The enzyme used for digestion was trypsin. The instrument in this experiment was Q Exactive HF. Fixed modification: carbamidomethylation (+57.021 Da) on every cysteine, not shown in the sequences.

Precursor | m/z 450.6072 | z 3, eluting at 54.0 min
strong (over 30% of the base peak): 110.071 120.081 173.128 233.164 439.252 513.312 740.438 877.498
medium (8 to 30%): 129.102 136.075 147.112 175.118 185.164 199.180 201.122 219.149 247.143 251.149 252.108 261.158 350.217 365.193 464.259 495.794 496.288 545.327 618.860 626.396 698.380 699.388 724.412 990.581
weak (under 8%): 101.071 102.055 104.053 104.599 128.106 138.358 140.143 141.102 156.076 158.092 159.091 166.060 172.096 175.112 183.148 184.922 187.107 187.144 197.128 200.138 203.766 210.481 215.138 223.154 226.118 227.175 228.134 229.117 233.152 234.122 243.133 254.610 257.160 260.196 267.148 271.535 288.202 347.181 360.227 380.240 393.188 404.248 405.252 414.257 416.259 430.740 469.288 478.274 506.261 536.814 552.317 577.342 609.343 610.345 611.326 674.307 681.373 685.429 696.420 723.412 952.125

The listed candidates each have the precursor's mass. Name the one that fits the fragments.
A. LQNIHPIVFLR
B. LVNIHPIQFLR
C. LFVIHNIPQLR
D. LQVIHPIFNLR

Result: C, LFVIHNIPQLR.

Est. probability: 99%
Ion assignments: Imm-F at 120.08; y4 at 513.31; y6 at 740.44; y7++ at 439.25; a2 at 233.16; Imm-H at 110.07; y7 at 877.50; y5 at 626.40; y1 at 175.12; internal FV-CO at 219.15; internal IH at 251.15; y4-NH3 at 496.29; internal HN at 252.11; y8++ at 495.79; internal FV at 247.14; b2 at 261.16; internal IHN at 365.19; y8 at 990.58; internal VIH at 350.22; y9++ at 545.33; internal VIHN at 464.26; y10++ at 618.86; b6 at 724.41; y10-NH3++ at 610.35; y2 at 288.20; y3 at 416.26; y6-NH3 at 723.41; internal IH-CO at 223.15; a6 at 696.42; y7-NH3++ at 430.74; internal PQ at 226.12; b3 at 360.23; internal NI-CO at 200.14; internal IHNI at 478.27; y1-NH3 at 158.09; y9-NH3++ at 536.81; y4++ at 257.16; Imm-Q at 101.07; internal NI at 228.13